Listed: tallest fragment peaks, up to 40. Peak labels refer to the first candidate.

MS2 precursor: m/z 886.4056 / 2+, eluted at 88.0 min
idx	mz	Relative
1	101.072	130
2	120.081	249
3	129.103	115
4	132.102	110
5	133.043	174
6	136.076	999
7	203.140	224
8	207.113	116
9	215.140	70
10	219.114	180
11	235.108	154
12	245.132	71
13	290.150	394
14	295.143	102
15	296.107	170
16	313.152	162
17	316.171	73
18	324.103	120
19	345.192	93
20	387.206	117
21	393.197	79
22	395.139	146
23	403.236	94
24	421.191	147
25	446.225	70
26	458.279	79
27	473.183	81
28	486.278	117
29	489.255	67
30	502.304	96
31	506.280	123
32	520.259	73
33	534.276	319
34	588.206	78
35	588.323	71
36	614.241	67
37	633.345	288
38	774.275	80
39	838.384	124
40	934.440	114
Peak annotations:
y1 +L: 132.102
y2 +A: 203.140
y7: 838.384
b2 +FA: 219.114
b3 +A: 290.150
b4 +M: 421.191
b5 +L: 534.276
b6 +V: 633.345
b9 +GED: 934.440
a4: 393.197
a5: 506.280
int. YA-28: 207.113
int. YA: 235.108
int. ML: 245.132
int. PSQ-18: 295.143
int. C[Carbamidomethyl]Y-28: 296.107
int. PSQ: 313.152
int. AML: 316.171
int. C[Carbamidomethyl]Y: 324.103
int. AAML: 387.206
int. C[Carbamidomethyl]YA: 395.139
int. PSQC[Carbamidomethyl]: 473.183
imm. Q: 101.072
imm. F: 120.081
imm. C(cam): 133.043
imm. Y: 136.076
Plausible peptides:
#1 FAAMLVGEDPSQC[Carbamidomethyl]YAL (prob. 99%)
Mods: carbamidomethylation on C13; Molecular formula: C78H118N18O25S2; Calculated monoisotopic mass: 1770.7957 Da; Precursor error: +0.5 ppm; Backbone bonds with an ion: 8 of 15; Protein: Lunapark zinc ribbon domain-containing protein (AXG93_3217s1540, A0A176VWK3); Neutral mass: 1770.797 Da; Termini: one end was not made by the enzyme; Residues whose order the peaks leave open: F1-A2, G7-D9, P10-Y14

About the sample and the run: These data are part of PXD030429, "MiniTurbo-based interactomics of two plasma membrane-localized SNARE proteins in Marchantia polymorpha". The sample was obtained from Marchantia polymorpha. The protease here was trypsin. Fragmentation: HCD; instrument: Q Exactive.